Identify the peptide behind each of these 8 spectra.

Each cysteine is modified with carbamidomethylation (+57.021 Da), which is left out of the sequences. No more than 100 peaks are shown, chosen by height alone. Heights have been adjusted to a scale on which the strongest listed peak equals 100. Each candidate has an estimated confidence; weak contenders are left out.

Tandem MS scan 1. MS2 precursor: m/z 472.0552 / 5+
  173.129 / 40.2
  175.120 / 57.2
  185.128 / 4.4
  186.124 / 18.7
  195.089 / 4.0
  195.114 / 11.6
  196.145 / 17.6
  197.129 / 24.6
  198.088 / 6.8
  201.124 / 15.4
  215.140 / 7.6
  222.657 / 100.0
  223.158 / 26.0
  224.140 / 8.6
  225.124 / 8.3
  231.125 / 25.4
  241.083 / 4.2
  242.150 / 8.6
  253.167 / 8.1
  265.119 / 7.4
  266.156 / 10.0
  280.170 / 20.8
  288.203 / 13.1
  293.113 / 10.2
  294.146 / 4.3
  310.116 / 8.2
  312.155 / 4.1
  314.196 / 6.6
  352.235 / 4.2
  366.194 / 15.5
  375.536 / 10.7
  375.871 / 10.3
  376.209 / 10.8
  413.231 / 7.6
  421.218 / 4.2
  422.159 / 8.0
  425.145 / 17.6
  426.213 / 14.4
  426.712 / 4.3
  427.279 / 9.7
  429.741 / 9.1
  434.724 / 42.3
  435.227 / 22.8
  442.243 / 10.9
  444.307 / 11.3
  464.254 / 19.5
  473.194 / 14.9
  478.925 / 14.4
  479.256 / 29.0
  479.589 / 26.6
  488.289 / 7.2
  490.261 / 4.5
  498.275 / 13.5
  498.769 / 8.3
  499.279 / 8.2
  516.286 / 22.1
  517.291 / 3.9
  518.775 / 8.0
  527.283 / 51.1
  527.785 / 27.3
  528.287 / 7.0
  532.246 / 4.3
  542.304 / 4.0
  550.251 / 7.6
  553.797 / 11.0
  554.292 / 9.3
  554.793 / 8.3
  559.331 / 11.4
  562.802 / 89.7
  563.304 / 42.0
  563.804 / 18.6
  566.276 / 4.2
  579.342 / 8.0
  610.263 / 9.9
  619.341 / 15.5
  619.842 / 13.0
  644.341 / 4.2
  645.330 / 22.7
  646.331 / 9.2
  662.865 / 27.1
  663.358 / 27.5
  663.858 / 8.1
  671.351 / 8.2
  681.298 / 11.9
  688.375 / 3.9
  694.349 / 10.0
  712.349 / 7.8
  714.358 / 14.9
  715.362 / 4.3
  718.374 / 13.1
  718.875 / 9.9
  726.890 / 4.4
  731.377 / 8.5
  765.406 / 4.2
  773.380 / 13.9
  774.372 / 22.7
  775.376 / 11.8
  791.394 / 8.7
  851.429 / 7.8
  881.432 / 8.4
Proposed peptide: QIKYEELQSLAGKHGDDLRR (very high)
Ion assignments: 173.129 int SL-CO | 175.120 y1 | 185.128 int LA | 186.124 int GK | 195.089 int HG | 201.124 int SL | 222.657 y3²⁺ | 223.158 y3²⁺+i | 224.140 b2-H2O | 225.124 b2-NH3 | 242.150 b2 | 265.119 int YE-CO | 280.170 y4²⁺ | 293.113 int YE | 310.116 int HGD | 314.196 y2-NH3 | 352.235 b3-H2O | 366.194 y6²⁺ | 375.536 y10³⁺ | 375.871 y10³⁺+i | 376.209 y10³⁺+2i | 413.231 y11³⁺ | 422.159 int YEE | 425.145 int HGDD | 426.213 y7-NH3²⁺ | 426.712 y7-NH3²⁺+i | 427.279 y3-NH3 | 434.724 y7²⁺ | 435.227 y7²⁺+i | 442.243 y12³⁺ | 444.307 y3 | 490.261 y8-NH3²⁺ | 498.769 y8²⁺ | 516.286 b4-NH3 | 517.291 b4-NH3+i | 518.775 y9-NH3²⁺ | 527.283 y9²⁺ | 527.785 y9²⁺+i | 528.287 y9²⁺+2i | 542.304 y4-NH3 | 550.251 int KYEE | 553.797 y10-H2O²⁺ | 554.292 y10-NH3²⁺ | 554.793 y10-NH3²⁺+i | 559.331 y4 | 562.802 y10²⁺ | 563.304 y10²⁺+i | 563.804 y10²⁺+2i | 619.341 y11²⁺ | 619.842 y11²⁺+i | 644.341 b5-H2O | 645.330 b5-NH3 | 646.331 b5-NH3+i | 662.865 y12²⁺ | 714.358 y6-NH3 | 715.362 y6-NH3+i | 718.374 y13-NH3²⁺ | 718.875 y13-NH3²⁺+i | 726.890 y13²⁺ | 731.377 y6 | 773.380 b6-H2O | 774.372 b6-NH3 | 775.376 b6-NH3+i | 791.394 b6

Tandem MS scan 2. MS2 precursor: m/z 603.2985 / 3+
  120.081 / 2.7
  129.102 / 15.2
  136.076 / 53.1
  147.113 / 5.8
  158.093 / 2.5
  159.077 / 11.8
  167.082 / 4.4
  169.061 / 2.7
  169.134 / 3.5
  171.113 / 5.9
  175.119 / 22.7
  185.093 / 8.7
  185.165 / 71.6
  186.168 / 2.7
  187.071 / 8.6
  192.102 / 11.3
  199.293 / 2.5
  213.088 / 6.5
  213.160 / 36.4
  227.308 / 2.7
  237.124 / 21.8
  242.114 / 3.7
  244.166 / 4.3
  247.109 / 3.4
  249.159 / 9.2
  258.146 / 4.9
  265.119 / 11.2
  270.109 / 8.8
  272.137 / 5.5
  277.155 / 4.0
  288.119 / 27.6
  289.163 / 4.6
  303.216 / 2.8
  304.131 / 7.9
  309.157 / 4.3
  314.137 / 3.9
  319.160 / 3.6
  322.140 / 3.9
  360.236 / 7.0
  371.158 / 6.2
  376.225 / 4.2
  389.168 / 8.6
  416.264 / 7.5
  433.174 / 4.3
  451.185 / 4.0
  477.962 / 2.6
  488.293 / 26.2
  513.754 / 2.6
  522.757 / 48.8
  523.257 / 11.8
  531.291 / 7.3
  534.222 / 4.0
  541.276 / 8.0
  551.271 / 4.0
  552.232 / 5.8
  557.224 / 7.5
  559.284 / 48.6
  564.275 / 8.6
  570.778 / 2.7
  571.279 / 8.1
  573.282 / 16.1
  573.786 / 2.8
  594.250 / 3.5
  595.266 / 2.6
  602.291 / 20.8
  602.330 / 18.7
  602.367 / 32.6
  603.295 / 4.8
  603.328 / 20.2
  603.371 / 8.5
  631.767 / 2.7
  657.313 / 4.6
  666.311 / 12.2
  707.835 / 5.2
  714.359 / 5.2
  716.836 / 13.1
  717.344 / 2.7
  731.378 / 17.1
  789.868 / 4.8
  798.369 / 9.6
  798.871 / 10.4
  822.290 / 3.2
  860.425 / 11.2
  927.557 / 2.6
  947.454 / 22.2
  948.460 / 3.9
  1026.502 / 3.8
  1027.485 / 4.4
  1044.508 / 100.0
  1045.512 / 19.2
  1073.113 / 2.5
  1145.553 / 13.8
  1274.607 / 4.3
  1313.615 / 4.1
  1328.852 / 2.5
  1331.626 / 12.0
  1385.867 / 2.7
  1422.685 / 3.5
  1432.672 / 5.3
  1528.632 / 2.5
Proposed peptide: VLYTGETPSEQDQGKR (very high)
Ion assignments: 136.076 Y immonium | 158.093 y1-NH3 | 159.077 int TG | 167.082 int PS-H2O | 169.061 int GE-H2O | 175.119 y1 | 185.093 int PS | 185.165 a2 | 186.168 a2+i | 187.071 int GE | 213.160 b2 | 237.124 int YT-CO | 247.109 int YT-H2O | 249.159 int LY-CO | 265.119 int YT | 270.109 int TGE-H2O | 277.155 int LY | 288.119 int TGE | 303.216 y2 | 304.131 int YTG-H2O | 314.137 int PSE | 322.140 int YTG | 360.236 y3 | 376.225 b3 | 389.168 int TGET | 451.185 int YTGE | 488.293 y4 | 513.754 y9-H2O²⁺ | 522.757 y9²⁺ | 523.257 y9²⁺+i | 557.224 int PSEQD | 564.275 y10-H2O²⁺ | 573.282 y10²⁺ | 573.786 y10²⁺+i | 603.295 p³⁺ | 657.313 y12-H2O²⁺ | 666.311 y12²⁺ | 707.835 y13-H2O²⁺ | 714.359 y6-NH3 | 716.836 y13²⁺ | 717.344 y13²⁺+i | 731.378 y6 | 798.369 y14²⁺ | 798.871 y14²⁺+i | 860.425 y7 | 947.454 y8 | 948.460 y8+i | 1026.502 y9-H2O | 1027.485 y9-NH3 | 1044.508 y9 | 1045.512 y9+i | 1145.553 y10 | 1274.607 y11 | 1313.615 y12-H2O | 1331.626 y12 | 1432.672 y13

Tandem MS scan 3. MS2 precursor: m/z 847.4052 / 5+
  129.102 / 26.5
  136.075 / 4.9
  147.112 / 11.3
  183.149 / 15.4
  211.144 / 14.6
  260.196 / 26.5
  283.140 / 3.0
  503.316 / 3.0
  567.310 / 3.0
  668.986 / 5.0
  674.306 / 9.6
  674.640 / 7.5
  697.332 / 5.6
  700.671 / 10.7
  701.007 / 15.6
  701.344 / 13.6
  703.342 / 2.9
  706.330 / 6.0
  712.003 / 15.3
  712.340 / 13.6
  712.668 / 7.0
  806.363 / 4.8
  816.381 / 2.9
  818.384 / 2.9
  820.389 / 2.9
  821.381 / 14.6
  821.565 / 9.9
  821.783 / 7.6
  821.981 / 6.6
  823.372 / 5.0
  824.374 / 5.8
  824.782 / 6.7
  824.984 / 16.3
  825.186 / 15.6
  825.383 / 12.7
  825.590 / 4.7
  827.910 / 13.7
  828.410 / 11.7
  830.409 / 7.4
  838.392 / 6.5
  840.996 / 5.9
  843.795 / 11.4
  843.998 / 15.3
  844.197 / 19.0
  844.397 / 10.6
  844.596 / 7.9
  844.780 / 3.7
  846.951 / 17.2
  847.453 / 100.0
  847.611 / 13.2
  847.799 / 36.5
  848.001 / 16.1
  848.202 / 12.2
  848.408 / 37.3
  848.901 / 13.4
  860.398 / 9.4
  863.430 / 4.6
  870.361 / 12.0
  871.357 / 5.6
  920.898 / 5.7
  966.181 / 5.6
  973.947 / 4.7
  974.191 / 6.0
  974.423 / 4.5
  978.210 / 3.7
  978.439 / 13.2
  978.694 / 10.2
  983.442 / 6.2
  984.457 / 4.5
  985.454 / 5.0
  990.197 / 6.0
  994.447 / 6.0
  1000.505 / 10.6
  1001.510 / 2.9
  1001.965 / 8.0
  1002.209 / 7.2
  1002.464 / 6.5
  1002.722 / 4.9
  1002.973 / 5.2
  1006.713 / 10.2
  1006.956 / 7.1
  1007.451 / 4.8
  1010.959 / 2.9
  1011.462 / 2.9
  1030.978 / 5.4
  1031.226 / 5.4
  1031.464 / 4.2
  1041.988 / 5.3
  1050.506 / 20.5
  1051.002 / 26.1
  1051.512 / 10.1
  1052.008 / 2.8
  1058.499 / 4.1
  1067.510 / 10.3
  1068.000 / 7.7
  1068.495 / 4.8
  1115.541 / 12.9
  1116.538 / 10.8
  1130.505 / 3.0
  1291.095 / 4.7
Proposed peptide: LPLNEDVNKQEEKNEDHTPNYAPANEKN[Deamidated]GNYYKDIK (high)
Ion assignments: 129.102 y1-H2O | 136.075 Y immonium | 147.112 y1 | 183.149 a2 | 211.144 b2 | 260.196 y2 | 283.140 int PAN | 503.316 y4 | 567.310 b5 | 700.671 y18³⁺ | 701.007 y18³⁺+i | 701.344 y18³⁺+2i | 712.003 b18³⁺ | 712.340 b18³⁺+i | 712.668 b18³⁺+2i | 818.384 y21³⁺ | 824.782 y35⁵⁺ | 824.984 y35⁵⁺+i | 825.186 y35⁵⁺+2i | 825.383 y35⁵⁺+3i | 827.910 y14²⁺ | 828.410 y14²⁺+i | 843.795 p-H2O⁵⁺ | 843.998 p-NH3⁵⁺ | 844.197 p-NH3⁵⁺+i | 844.397 p-NH3⁵⁺+2i | 844.596 p-NH3⁵⁺+3i | 860.398 b22³⁺ | 863.430 y15²⁺ | 1000.505 y8 | 1001.510 y8+i | 1001.965 y17²⁺ | 1002.464 y17²⁺+i | 1002.973 y17²⁺+2i | 1041.988 y18-NH3²⁺ | 1050.506 y18²⁺ | 1051.002 y18²⁺+i | 1051.512 y18²⁺+2i | 1052.008 y18²⁺+3i | 1058.499 b18-H2O²⁺ | 1067.510 b18²⁺ | 1115.541 y9 | 1116.538 y9+i

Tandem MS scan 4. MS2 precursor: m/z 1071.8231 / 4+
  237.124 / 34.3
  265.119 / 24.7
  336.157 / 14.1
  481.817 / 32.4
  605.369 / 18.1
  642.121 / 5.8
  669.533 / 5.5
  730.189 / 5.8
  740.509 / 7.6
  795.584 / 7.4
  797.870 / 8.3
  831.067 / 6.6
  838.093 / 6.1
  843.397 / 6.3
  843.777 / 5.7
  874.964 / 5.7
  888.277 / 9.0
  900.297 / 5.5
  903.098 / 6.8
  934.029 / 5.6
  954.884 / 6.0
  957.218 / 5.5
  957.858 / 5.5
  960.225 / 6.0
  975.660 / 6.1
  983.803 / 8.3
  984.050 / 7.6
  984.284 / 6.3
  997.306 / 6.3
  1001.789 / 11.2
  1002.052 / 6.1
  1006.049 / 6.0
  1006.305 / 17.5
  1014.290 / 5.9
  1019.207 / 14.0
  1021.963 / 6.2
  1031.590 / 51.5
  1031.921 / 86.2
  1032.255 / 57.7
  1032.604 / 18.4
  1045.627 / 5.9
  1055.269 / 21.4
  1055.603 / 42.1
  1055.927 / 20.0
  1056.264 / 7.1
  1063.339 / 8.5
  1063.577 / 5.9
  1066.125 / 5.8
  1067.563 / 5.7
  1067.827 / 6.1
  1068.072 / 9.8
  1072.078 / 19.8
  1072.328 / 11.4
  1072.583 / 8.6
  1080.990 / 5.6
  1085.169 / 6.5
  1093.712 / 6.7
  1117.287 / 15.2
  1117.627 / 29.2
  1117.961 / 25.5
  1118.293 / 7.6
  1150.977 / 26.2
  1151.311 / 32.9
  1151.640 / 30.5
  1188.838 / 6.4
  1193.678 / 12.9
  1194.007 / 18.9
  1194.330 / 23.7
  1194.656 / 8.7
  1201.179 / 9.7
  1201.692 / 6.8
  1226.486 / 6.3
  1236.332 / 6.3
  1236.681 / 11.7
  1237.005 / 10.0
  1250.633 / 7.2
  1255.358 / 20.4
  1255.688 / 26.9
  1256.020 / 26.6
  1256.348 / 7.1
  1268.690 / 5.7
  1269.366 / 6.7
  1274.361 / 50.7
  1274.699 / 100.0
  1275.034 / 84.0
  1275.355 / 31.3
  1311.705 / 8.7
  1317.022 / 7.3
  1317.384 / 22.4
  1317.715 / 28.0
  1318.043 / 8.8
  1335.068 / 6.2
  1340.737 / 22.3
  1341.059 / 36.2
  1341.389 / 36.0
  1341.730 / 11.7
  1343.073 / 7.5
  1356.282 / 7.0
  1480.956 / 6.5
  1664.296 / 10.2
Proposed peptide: TYAQGGQQTWAPERPLVGVNGLDVTSLRPFDLVIPFTIK (high)
Ion assignments: 237.124 a2 | 265.119 b2 | 336.157 b3 | 605.369 y5 | 1031.590 y28³⁺ | 1031.921 y28³⁺+i | 1032.255 y28³⁺+2i | 1045.627 y9 | 1055.269 y29³⁺ | 1055.603 y29³⁺+i | 1066.125 y19²⁺ | 1067.563 p-NH3⁴⁺ | 1117.287 y30³⁺ | 1117.627 y30³⁺+i | 1117.961 y30³⁺+2i | 1118.293 y30³⁺+3i | 1150.977 y31³⁺ | 1151.311 y31³⁺+i | 1151.640 y31³⁺+2i | 1193.678 y32³⁺ | 1194.007 y32³⁺+i | 1201.179 y22²⁺ | 1236.332 y33³⁺ | 1255.358 y34³⁺ | 1255.688 y34³⁺+i | 1256.020 y34³⁺+2i | 1256.348 y34³⁺+3i | 1274.361 y35³⁺ | 1274.699 y35³⁺+i | 1275.034 y35³⁺+2i | 1340.737 y37³⁺

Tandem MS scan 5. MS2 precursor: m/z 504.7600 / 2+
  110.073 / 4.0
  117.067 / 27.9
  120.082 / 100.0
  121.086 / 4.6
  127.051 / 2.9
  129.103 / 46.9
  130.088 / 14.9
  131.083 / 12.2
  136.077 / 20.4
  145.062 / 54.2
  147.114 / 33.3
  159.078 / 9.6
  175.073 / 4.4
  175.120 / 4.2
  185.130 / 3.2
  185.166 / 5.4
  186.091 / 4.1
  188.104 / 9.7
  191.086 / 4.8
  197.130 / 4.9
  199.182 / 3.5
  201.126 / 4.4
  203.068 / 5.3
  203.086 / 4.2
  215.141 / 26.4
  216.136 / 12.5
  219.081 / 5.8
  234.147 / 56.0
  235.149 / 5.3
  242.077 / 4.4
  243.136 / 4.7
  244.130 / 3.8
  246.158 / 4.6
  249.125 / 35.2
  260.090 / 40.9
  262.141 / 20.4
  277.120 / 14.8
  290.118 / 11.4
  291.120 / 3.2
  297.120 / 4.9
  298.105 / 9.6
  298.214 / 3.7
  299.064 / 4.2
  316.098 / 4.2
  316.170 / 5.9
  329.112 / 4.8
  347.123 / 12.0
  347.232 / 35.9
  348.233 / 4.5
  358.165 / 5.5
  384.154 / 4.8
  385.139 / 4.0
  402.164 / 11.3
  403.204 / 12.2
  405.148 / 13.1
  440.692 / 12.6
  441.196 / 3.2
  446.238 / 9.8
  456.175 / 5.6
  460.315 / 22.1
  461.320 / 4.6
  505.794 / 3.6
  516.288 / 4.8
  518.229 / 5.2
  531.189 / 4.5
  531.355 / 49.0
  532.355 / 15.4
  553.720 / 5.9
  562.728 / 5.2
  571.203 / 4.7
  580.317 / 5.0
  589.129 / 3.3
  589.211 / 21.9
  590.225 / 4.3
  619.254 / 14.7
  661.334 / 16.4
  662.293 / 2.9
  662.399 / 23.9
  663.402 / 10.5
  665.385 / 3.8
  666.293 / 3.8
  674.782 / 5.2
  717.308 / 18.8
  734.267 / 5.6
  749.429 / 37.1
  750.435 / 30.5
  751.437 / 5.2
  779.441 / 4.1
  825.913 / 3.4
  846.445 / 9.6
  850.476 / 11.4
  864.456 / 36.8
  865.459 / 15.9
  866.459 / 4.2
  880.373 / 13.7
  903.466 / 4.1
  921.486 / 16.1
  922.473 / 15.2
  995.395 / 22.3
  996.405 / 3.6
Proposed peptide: SGDSMALLSK (very high)
Ion assignments: 117.067 a2 | 127.051 b2-H2O | 129.103 y1-H2O | 130.088 y1-NH3 | 145.062 b2 | 147.114 y1 | 175.073 int DS-CO | 185.130 int AL | 191.086 int SM-CO | 201.126 int LS | 203.068 int DS | 203.086 int MA | 216.136 y2-H2O | 219.081 int SM | 234.147 y2 | 235.149 y2+i | 242.077 b3-H2O | 260.090 b3 | 290.118 int SMA | 291.120 int SMA+i | 298.214 int ALL | 316.170 int MAL | 329.112 b4-H2O | 347.123 b4 | 347.232 y3 | 348.233 y3+i | 403.204 int SMAL | 405.148 int DSMA | 460.315 y4 | 461.320 y4+i | 531.189 b6-H2O | 531.355 y5 | 532.355 y5+i | 662.293 b7 | 662.399 y6 | 663.402 y6+i | 749.429 y7 | 750.435 y7+i | 751.437 y7+2i | 846.445 y8-H2O | 864.456 y8 | 865.459 y8+i | 866.459 y8+2i | 903.466 y9-H2O | 921.486 y9

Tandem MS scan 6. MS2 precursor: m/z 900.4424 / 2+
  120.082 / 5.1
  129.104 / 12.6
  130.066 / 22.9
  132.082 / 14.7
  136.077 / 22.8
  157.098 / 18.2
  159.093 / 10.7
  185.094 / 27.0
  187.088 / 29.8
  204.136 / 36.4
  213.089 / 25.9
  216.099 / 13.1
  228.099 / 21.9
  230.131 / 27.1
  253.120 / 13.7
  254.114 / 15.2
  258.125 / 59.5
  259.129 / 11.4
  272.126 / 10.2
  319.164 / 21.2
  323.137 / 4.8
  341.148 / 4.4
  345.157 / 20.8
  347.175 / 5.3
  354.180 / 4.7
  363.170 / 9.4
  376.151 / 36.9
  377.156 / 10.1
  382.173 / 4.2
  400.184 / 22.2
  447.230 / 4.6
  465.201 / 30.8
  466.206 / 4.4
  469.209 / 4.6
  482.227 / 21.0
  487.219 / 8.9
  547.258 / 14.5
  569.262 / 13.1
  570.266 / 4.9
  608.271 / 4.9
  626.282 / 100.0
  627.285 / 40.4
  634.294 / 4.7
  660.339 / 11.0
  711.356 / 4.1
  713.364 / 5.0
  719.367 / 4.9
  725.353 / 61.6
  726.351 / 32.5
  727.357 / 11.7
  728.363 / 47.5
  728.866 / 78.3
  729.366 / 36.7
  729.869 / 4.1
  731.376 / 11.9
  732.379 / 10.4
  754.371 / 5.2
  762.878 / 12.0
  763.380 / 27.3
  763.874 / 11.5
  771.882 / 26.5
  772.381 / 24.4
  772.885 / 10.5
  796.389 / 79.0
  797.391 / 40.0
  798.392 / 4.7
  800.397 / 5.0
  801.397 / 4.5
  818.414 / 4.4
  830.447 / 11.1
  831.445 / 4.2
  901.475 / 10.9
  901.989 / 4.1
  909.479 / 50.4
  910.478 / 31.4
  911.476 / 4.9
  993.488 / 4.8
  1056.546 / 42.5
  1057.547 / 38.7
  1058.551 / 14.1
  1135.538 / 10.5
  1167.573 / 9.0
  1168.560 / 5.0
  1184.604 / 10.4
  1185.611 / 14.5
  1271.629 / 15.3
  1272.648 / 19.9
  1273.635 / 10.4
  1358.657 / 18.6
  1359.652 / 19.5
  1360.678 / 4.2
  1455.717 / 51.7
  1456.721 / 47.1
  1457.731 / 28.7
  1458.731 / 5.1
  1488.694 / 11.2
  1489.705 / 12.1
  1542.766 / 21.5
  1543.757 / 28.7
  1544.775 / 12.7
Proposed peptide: AWSPSSQFLAVGSYDGK (very high)
Ion assignments: 120.082 F immonium | 129.104 y1-H2O | 136.077 Y immonium | 157.098 int VG | 159.093 W immonium | 185.094 int SP | 204.136 y2 | 216.099 int SQ | 230.131 a2 | 254.114 int SPS-H2O | 258.125 b2 | 259.129 b2+i | 272.126 int SPS | 319.164 y3 | 345.157 b3 | 363.170 int SQF | 400.184 int PSSQ | 465.201 y4-NH3 | 466.206 y4-NH3+i | 482.227 y4 | 547.258 int PSSQF | 569.262 y5 | 570.266 y5+i | 608.271 y6-H2O | 626.282 y6 | 627.285 y6+i | 660.339 int PSSQFL | 719.367 y14-H2O²⁺ | 725.353 y7 | 726.351 y7+i | 727.357 y7+2i | 728.363 y14²⁺ | 728.866 y14²⁺+i | 729.366 y14²⁺+2i | 729.869 y14²⁺+3i | 762.878 y15-H2O²⁺ | 771.882 y15²⁺ | 772.381 y15²⁺+i | 772.885 y15²⁺+2i | 796.389 y8 | 797.391 y8+i | 798.392 y8+2i | 909.479 y9 | 910.478 y9+i | 911.476 y9+2i | 1056.546 y10 | 1057.547 y10+i | 1058.551 y10+2i | 1167.573 y11-NH3 | 1184.604 y11 | 1185.611 y11+i | 1271.629 y12 | 1358.657 y13 | 1359.652 y13+i | 1455.717 y14 | 1456.721 y14+i | 1457.731 y14+2i | 1458.731 y14+3i | 1542.766 y15 | 1543.757 y15+i

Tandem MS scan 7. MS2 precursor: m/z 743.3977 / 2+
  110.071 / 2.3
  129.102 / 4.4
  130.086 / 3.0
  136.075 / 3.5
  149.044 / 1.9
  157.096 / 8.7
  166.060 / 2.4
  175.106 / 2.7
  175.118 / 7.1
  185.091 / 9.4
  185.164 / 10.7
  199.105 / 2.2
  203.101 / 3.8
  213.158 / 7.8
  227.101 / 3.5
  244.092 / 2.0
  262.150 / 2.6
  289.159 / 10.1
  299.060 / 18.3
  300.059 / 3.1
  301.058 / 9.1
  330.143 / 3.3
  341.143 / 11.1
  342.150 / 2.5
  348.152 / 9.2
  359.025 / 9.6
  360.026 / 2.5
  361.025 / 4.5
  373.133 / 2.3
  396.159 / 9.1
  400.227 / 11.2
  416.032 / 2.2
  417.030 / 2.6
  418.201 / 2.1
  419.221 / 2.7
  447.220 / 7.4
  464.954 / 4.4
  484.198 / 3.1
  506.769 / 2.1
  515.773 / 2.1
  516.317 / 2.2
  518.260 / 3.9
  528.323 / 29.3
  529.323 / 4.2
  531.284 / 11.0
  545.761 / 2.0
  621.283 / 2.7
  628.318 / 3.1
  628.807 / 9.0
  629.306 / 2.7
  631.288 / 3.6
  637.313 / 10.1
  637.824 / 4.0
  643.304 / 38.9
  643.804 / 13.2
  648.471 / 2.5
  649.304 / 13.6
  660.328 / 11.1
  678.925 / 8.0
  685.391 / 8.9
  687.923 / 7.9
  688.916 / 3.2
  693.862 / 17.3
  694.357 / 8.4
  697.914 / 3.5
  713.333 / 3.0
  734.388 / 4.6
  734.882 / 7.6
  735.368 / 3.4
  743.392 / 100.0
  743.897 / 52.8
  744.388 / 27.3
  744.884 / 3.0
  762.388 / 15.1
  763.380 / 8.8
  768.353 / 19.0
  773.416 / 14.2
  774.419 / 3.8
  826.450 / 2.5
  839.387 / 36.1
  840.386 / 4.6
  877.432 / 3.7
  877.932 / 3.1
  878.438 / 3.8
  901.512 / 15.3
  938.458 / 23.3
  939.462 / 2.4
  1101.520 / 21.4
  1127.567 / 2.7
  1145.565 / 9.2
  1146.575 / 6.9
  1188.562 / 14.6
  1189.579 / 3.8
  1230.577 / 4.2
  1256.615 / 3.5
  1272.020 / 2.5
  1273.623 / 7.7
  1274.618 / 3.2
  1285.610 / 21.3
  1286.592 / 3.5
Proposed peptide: VLQDEKLELENR (very high)
Ion assignments: 175.118 y1 | 185.164 a2 | 213.158 b2 | 289.159 y2 | 373.133 int QDE | 418.201 y3 | 506.769 y8-H2O²⁺ | 515.773 y8²⁺ | 531.284 y4 | 628.318 y10-H2O²⁺ | 628.807 y10-NH3²⁺ | 629.306 y10-NH3²⁺+i | 637.313 y10²⁺ | 643.304 y5-NH3 | 660.328 y5 | 693.862 y11²⁺ | 734.388 p-H2O²⁺ | 734.882 p-NH3²⁺ | 743.392 p²⁺ | 743.897 p²⁺+i | 773.416 y6 | 774.419 y6+i | 826.450 b7 | 901.512 y7 | 938.458 b8-NH3 | 939.462 b8-NH3+i | 1127.567 y9-H2O | 1145.565 y9 | 1146.575 y9+i | 1256.615 y10-NH3 | 1273.623 y10 | 1274.618 y10+i

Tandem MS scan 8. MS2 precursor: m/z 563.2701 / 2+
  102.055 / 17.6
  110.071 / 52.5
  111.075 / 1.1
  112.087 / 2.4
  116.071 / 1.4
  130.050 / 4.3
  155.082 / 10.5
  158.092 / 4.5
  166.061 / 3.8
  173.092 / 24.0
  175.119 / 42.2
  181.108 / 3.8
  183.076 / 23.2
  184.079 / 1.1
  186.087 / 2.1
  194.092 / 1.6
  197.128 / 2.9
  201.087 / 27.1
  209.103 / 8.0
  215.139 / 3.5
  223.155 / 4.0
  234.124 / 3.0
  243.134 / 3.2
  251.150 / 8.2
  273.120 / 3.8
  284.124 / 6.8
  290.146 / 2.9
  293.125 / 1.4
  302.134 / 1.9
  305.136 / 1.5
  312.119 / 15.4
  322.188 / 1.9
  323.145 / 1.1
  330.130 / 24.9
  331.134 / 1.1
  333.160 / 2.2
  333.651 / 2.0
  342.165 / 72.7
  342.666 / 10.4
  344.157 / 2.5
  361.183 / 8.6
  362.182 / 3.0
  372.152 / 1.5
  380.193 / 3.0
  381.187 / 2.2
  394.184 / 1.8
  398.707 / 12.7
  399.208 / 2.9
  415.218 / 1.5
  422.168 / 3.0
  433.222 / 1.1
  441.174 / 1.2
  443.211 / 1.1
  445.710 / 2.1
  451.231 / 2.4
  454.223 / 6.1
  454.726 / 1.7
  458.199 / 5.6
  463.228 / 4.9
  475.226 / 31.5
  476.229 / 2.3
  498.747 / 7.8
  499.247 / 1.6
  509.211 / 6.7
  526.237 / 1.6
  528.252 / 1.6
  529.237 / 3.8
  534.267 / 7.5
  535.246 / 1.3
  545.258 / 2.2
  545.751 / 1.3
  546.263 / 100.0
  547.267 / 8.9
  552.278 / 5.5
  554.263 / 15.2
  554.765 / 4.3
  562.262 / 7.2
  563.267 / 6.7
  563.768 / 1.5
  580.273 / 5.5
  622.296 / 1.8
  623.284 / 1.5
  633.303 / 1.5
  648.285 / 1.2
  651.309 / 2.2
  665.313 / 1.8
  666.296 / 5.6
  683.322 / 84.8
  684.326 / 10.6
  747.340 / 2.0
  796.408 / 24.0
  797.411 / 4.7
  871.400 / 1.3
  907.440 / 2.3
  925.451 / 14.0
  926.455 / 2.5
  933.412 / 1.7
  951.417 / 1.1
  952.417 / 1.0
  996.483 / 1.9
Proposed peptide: EAELHANADR (very high)
Ion assignments: 102.055 a1 | 110.071 H immonium | 111.075 H immonium+i | 112.087 R-NH3 immonium | 158.092 y1-NH3 | 173.092 a2 | 175.119 y1 | 181.108 int HA-CO | 183.076 b2-H2O | 184.079 b2-H2O+i | 186.087 int AN | 201.087 b2 | 209.103 int HA | 215.139 int EL-CO | 223.155 int LH-CO | 243.134 int EL | 251.150 int LH | 273.120 y2-NH3 | 290.146 y2 | 302.134 a3 | 312.119 b3-H2O | 322.188 int LHA | 323.145 int HAN | 330.130 b3 | 331.134 b3+i | 333.160 y6-H2O²⁺ | 333.651 y6-NH3²⁺ | 342.165 y6²⁺ | 342.666 y6²⁺+i | 344.157 y3-NH3 | 361.183 y3 | 362.182 int ELH-H2O | 372.152 int ANAD | 380.193 int ELH | 394.184 int HANA | 398.707 y7²⁺ | 399.208 y7²⁺+i | 415.218 a4 | 443.211 b4 | 451.231 int AELH | 454.223 y8-H2O²⁺ | 454.726 y8-H2O²⁺+i | 458.199 y4-NH3 | 463.228 y8²⁺ | 475.226 y4 | 476.229 y4+i | 498.747 y9²⁺ | 499.247 y9²⁺+i | 528.252 y5-H2O | 529.237 y5-NH3 | 546.263 y5 | 547.267 y5+i | 552.278 a5 | 554.263 p-H2O²⁺ | 554.765 p-H2O²⁺+i | 563.267 p²⁺ | 563.768 p²⁺+i | 580.273 b5 | 633.303 b6-H2O | 651.309 b6 | 665.313 y6-H2O | 666.296 y6-NH3 | 683.322 y6 | 684.326 y6+i | 747.340 b7-H2O | 796.408 y7 | 797.411 y7+i | 907.440 y8-H2O | 925.451 y8 | 926.455 y8+i | 933.412 b9-H2O | 951.417 b9 | 952.417 b9+i | 996.483 y9

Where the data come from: organism=Homo sapiens. Fragmented by HCD.